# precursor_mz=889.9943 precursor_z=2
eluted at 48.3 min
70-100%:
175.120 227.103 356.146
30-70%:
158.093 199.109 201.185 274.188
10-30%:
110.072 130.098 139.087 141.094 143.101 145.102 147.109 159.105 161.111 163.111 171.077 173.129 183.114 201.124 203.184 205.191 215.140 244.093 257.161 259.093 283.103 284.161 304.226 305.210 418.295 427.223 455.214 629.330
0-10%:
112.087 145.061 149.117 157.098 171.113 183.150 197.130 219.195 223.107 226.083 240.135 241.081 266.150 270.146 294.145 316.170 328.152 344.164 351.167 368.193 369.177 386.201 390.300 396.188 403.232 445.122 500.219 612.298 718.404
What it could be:
1) [iTRAQ8plex]-LGSSSLTSIPEEVR, probability 0.90
PTMs: an iTRAQ 8-plex tag on the N-terminus
Chemical formula: C69[13C]7H131N20[15N]O27
Error: +0.7 ppm
Intensity explained: 36%
Bond coverage: 5 of 13
Observed mass: 1777.974 Da
Residues the ladder does not order: G2-I9, P10-E11
Identified fragments: 175.120 [y1]; 274.188 [y2]; 403.232 [y3]; 629.330 [y5]; 418.295 [b1]; 158.093 [y1-NH3]; 257.161 [y2-NH3]; 386.201 [y3-NH3]; 612.298 [y5-NH3]; 718.404 [b5-H2O]; 390.300 [a1]; 356.146 [internal PEE]; 427.223 [internal SIPE]; 455.214 [internal PEEV]; 112.087 [immonium R-NH3]; 305.210 [whole tag]

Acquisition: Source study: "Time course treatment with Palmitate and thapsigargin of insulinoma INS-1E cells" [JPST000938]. Taxonomy: Rattus rattus. Experimental condition: material: INS-1E insulinoma cells; strain: INS-1E. Protein digestion was performed with trypsin. Acquired on LTQ Orbitrap Velos with HCD.